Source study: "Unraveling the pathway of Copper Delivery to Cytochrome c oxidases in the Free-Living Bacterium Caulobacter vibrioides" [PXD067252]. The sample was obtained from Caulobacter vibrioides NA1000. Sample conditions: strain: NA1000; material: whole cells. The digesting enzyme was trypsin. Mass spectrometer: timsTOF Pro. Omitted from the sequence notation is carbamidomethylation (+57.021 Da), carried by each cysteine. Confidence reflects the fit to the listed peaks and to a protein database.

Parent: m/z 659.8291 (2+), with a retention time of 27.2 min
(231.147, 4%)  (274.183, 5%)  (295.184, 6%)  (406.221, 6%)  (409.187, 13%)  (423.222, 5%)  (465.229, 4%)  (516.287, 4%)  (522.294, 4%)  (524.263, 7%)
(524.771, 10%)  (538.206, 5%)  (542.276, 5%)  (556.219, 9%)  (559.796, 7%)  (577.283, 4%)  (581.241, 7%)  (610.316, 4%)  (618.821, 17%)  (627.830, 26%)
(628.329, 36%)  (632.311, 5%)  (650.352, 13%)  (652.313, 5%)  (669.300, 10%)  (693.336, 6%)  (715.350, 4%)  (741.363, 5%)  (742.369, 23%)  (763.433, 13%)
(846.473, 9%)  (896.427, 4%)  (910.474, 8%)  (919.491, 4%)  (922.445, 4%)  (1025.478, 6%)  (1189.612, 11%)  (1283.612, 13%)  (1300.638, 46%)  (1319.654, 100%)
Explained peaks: y(3)+ at 423.222; y(4)+ at 522.294; y(6)+ at 650.352; y(7)+ at 763.433; y(8)+ at 910.474; y(9)++ at 524.263; y(10)++ at 559.796; y(11)+ at 1189.612; b(4)+ at 409.187; b(5)+ at 556.219; b(6)+ at 669.300; b(9)+ at 896.427; b(10)+ at 1025.478; y(8)-CH4SO+ at 846.473; b(5)-H2O+ at 538.206; p-CH4SO++ at 627.830; p-CH4SO++ isotope at 628.329
Assignment: EAAHM[Oxidation]LAGVEFK
Reliability: very strong, 99%
Modifications: oxidation on M5; Molecular formula: C58H91N15O18S; Calculated monoisotopic mass: 1317.6387 Da; Mass error: +3.7 ppm; Intensity explained: 39%; Backbone bonds with an ion: 9 of 11; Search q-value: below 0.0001; Observed mass: 1317.644 Da